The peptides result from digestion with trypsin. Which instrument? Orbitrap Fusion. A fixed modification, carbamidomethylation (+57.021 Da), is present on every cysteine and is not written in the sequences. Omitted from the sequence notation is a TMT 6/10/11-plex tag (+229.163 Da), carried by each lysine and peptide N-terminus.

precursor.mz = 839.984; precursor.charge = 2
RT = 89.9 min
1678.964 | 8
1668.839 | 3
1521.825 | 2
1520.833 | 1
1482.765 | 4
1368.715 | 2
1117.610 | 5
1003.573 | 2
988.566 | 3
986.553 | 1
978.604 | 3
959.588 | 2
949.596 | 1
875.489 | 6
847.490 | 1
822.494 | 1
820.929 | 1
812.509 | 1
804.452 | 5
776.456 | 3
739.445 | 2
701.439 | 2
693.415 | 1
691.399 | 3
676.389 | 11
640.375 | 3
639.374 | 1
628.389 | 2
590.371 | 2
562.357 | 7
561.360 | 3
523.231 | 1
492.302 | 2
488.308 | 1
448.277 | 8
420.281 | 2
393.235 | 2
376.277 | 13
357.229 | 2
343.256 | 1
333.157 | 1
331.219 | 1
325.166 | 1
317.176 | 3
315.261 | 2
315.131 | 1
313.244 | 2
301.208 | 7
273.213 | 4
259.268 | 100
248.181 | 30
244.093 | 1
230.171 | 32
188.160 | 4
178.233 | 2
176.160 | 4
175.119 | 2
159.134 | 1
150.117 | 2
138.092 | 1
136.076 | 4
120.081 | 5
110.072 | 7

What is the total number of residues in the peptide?
10 amino acid residues.

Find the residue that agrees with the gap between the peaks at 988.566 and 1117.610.
The step is 129.044; glutamate (E) has residue mass 129.043 and matches it.

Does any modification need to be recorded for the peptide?
None.

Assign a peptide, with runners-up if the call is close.
#1 AFIDQALEWK [0.99]

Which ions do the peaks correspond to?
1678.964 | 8 [p]
1668.839 | 3 [n/a]
1521.825 | 2 [n/a]
1520.833 | 1 [n/a]
1482.765 | 4 [n/a]
1368.715 | 2 [n/a]
1117.610 | 5 [b_8]
1003.573 | 2 [y_6]
988.566 | 3 [b_7]
986.553 | 1 [y_6-NH3]
978.604 | 3 [n/a]
959.588 | 2 [n/a]
949.596 | 1 [n/a]
875.489 | 6 [b_6]
847.490 | 1 [a_6]
822.494 | 1 [n/a]
820.929 | 1 [n/a]
812.509 | 1 [n/a]
804.452 | 5 [b_5]
776.456 | 3 [a_5]
739.445 | 2 [n/a]
701.439 | 2 [n/a]
693.415 | 1 [n/a]
691.399 | 3 [y_3]
676.389 | 11 [b_4]
640.375 | 3 [n/a]
639.374 | 1 [n/a]
628.389 | 2 [n/a]
590.371 | 2 [n/a]
562.357 | 7 [y_2]
561.360 | 3 [b_3]
523.231 | 1 [n/a]
492.302 | 2 [n/a]
488.308 | 1 [n/a]
448.277 | 8 [b_2]
420.281 | 2 [a_2]
393.235 | 2 [n/a]
376.277 | 13 [y_1]
357.229 | 2 [n/a]
343.256 | 1 [n/a]
333.157 | 1 [n/a]
331.219 | 1 [n/a]
325.166 | 1 [n/a]
317.176 | 3 [n/a]
315.261 | 2 [n/a]
315.131 | 1 [internal DQA]
313.244 | 2 [n/a]
301.208 | 7 [b_1]
273.213 | 4 [a_1]
259.268 | 100 [n/a]
248.181 | 30 [n/a]
244.093 | 1 [n/a]
230.171 | 32 [tag ion]
188.160 | 4 [n/a]
178.233 | 2 [n/a]
176.160 | 4 [n/a]
175.119 | 2 [n/a]
159.134 | 1 [n/a]
150.117 | 2 [n/a]
138.092 | 1 [n/a]
136.076 | 4 [n/a]
120.081 | 5 [Imm-F]
110.072 | 7 [n/a]

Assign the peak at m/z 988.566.
The signal at m/z 988.566 is annotated b_7: the first 7 residues (AFIDQAL), charge 1+.

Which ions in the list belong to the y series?
y1, y2, y3 and y6.

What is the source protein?
Ribosome-associated protein quality control protein P2 (rqcP2, P71020), residues 14 to 23.

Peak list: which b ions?
b1, b2, b3, b4, b5, b6, b7 and b8.